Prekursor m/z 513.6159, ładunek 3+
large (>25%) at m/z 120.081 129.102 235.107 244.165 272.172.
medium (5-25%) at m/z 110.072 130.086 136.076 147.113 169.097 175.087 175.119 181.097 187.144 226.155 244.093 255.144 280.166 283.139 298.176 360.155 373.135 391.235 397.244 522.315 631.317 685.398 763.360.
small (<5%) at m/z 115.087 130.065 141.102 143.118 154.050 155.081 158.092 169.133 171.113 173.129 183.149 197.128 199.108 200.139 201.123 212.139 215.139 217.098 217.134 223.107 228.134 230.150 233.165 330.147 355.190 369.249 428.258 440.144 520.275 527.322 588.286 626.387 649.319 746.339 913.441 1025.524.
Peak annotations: y1 +R 175.119; y2 +P 272.172; y5 +PFD 631.317; b2 +TK 230.150; b5 +PTV 527.322; b6 +V 626.387; y1-NH3 158.092; y2-NH3 255.144; b2-H2O 212.139; int. PTV-H2O 280.166; int. PAN 283.139; int. PTV 298.176; int. PFD 360.155; int. PTVV 397.244; Imm-F 120.081
Proposed sequence: TKPTVVPANPFDPR (secure)
Chemical formula: C70H111N19O20
Monoisotopic mass: 1537.8253 Da
Precursor error: +0.4 ppm
Matched intensity: 43%
Bond coverage: 6 of 13
Neutral mass: 1537.826 Da
Residues whose order the peaks leave open: T1-K2, P3-V5, P7-N9, P10-D12

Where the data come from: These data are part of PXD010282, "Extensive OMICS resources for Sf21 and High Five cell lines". Species in the dataset: Spodoptera frugiperda and Trichoplusia ni. The protease here was trypsin. Note that fragments of known charge are reported as if singly charged.